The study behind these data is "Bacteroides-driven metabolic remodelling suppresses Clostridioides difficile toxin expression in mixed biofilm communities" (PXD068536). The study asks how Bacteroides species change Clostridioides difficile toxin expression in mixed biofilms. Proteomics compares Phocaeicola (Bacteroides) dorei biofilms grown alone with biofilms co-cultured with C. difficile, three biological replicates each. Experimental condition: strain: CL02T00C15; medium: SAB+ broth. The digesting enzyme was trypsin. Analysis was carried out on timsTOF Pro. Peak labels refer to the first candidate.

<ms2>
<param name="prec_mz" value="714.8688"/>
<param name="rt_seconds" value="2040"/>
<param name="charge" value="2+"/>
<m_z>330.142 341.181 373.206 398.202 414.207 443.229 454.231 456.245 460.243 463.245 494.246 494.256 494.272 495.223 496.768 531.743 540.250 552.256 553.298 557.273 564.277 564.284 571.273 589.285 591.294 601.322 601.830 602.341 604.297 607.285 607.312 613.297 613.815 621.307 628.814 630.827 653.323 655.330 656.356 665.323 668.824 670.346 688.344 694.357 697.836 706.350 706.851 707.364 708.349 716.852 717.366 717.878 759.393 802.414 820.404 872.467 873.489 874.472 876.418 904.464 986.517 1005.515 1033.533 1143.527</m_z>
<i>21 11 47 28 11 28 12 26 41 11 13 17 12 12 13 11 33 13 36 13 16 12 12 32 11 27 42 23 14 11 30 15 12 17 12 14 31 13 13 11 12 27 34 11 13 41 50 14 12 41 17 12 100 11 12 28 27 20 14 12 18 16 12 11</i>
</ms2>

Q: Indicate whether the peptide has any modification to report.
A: The answer is no.

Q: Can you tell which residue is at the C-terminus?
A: Lysine, symbol K.

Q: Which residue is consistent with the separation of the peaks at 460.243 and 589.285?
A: A gap of 129.042 fits glutamate (E), residue mass 129.043.

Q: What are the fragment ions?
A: 373.206: y3 +PEK; 460.243: y4 +S; 589.285: y5 +E; 688.344: y6 +V; 759.393: y7 +A; 872.467: y8 +I; 986.517: y9 +N; 330.142: b4; 443.229: b5 +L; 557.273: b6 +N; 670.346: b7 +I; 571.273: y5-H2O; 540.250: b6-NH3; 653.323: b7-NH3; 706.350: p-NH3 2+; 706.851: p-NH3 2+ 13C

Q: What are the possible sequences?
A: GSANLNIAVESPEK
Est. probability: 99%
Could also be: none close

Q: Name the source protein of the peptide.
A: Minor fimbrium subunit Mfa1 C-terminal domain-containing protein (GKD17_07700, A0A858XL44), residues 182 to 195 (not unique: other genes encoding it, 7).

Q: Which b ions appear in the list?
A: b4, b5, b6 and b7.